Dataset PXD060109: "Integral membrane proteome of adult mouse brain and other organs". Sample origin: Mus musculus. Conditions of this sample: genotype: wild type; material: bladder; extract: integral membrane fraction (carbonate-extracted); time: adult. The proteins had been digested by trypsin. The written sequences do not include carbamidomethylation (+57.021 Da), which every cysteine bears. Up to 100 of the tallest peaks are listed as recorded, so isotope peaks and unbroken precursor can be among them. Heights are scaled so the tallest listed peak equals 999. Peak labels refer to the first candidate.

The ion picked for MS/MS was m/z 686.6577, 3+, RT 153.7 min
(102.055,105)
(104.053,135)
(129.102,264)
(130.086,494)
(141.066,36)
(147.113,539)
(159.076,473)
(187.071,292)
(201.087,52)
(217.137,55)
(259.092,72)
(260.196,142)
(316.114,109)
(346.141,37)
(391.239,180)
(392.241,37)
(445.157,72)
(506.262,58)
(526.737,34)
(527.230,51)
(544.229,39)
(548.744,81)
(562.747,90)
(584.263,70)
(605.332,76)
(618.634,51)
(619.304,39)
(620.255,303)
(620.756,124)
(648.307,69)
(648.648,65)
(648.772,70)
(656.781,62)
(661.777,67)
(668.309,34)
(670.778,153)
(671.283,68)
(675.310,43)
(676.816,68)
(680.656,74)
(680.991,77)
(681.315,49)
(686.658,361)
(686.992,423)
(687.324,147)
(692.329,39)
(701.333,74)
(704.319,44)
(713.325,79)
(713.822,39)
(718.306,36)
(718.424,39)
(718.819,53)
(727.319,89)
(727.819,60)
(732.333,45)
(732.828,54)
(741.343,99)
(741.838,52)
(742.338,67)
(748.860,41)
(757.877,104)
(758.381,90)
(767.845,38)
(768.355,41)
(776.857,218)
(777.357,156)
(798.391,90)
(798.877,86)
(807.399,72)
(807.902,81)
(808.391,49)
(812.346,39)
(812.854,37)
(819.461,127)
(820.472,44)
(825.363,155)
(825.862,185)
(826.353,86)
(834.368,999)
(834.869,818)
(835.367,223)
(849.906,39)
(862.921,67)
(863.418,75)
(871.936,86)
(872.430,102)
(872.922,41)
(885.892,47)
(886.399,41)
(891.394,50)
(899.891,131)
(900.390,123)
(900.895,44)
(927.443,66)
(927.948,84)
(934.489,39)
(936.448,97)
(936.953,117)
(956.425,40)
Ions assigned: Imm-E 102.055 | Imm-M 104.053 | y1-H2O 129.102 | y1-NH3 130.086 | y1 147.113 | a2 159.076 | b2 187.071 | AE internal 201.087 | EE internal 259.092 | y2 260.196 | b3 316.114 | VDM internal 346.141 | y3 391.239 | y3 M+1 392.241 | b4 445.157 | y4 506.262 | b5 544.229 | y5 605.332 | precursor-H2O+++ 680.656 | precursor-H2O+++ M+1 680.991 | precursor+++ 686.658 | precursor+++ M+1 686.992 | precursor+++ M+2 687.324 | y12-H2O++ 692.329 | y12++ 701.333 | y6 718.424 | y13-H2O++ 748.860 | y13++ 757.877 | y13++ M+1 758.381 | y14++ 807.399 | y14++ M+1 807.902 | y7 819.461 | y15-H2O++ 862.921 | y15-H2O++ M+1 863.418 | y15++ 871.936 | y16-H2O++ 927.443 | y16-NH3++ 927.948 | y16++ 936.448 | y16++ M+1 936.953 | b9-NH3 956.425
Best match: DAEEVISQTIDTIVDMIK with a calcium ion in place of two protons (+37.947 Da) (unlocalised) (probable)
From protein: Collagen alpha-1(VI) chain (Col6a1, Q04857) | Organism: Mus musculus | Measured neutral mass: 2056.951 Da